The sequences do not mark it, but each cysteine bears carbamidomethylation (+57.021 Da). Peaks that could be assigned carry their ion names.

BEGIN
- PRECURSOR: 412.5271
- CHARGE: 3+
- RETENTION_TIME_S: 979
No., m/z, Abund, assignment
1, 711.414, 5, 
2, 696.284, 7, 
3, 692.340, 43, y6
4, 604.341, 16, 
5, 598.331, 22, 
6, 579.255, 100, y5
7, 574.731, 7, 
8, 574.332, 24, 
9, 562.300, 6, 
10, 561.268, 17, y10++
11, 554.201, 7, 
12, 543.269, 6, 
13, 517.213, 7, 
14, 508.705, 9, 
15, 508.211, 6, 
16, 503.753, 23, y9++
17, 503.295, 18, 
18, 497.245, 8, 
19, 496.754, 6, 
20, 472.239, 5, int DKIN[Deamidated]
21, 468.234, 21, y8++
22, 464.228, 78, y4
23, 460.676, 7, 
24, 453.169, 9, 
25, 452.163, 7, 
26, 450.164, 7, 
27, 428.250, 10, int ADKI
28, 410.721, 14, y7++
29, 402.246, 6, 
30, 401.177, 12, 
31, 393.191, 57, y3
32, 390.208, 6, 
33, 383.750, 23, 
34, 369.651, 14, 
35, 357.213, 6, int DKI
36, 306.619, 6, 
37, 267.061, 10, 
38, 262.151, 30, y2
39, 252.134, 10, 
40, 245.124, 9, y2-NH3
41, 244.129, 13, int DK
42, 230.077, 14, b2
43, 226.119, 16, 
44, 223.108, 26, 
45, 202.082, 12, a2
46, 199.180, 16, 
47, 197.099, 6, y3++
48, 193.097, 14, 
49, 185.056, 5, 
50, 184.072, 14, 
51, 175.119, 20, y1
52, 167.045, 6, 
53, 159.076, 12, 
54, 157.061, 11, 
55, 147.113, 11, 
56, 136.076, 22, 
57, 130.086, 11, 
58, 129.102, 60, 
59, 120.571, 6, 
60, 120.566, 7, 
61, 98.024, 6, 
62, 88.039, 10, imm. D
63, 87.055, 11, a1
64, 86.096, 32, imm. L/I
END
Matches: {"NDADKIN[Deamidated]AMSR": "99%"}
Modifications: deamidation on N7
Molecular formula: C48H82N16O20S
Calculated mass: 1234.5612 Da
Backbone bonds with an ion: 10 of 10
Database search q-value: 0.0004
Species: Caenorhabditis elegans
Observed mass: 1234.559 Da
Order not shown by the fragments: none

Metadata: The specimen is from Caenorhabditis elegans. Sample conditions: treatment: BS3 cross-linking; dose: 0.5 mM BS3; extract: in-gel trypsin digest of cross-linked bands. Digest: trypsin. Instrument = Orbitrap Ascend.